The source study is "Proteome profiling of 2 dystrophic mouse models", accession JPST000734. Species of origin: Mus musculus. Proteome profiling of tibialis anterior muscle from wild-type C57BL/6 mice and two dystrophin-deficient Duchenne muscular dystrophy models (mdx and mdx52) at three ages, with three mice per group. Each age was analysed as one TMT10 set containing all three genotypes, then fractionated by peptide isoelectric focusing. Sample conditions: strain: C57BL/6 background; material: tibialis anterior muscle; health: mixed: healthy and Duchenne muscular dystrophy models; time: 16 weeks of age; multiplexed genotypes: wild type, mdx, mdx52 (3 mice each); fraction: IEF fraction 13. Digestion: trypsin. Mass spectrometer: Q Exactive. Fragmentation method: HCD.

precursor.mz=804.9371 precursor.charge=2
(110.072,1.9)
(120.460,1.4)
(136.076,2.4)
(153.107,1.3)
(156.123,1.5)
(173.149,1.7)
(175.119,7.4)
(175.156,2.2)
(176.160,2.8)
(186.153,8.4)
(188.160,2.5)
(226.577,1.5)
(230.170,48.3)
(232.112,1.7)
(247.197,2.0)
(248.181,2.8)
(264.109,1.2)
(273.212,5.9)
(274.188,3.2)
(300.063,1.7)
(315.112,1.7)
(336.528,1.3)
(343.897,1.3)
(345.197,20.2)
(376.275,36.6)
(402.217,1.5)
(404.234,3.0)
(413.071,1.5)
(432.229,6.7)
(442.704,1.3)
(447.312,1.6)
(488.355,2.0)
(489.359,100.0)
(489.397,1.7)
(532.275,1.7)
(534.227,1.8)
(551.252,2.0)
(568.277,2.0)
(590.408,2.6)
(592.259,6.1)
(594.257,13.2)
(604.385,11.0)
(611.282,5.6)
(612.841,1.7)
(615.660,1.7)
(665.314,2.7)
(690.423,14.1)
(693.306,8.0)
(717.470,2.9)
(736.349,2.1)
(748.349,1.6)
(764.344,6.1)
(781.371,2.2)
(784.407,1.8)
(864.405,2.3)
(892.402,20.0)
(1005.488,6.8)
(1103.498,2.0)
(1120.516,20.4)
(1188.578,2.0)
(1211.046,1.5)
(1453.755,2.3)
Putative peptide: [+229.1629]-DSC[+57.0215]TAQLN[+0.9840]IK[+229.1629], 0.99
Mods: a TMT 6/10/11-plex tag on the N-terminus, carbamidomethylation on C3, deamidation on N8 and a TMT 6/10/11-plex tag on K10; Explained intensity: 70%; Protein match: Titin (Ttn, A2ASS6); Neutral mass: 1607.860 Da; Order not shown by the fragments: none
Ion assignments: [(230.170, "cleaved tag"), (345.197, "b1+"), (376.275, "y1+"), (404.234, "a2+"), (432.229, "b2+"), (489.359, "y2+"), (592.259, "b3+"), (604.385, "y3+"), (665.314, "a4+"), (693.306, "b4+"), (717.470, "y4+"), (736.349, "a5+"), (764.344, "b5+"), (864.405, "a6+"), (892.402, "b6+"), (1005.488, "b7+"), (1120.516, "b8+")]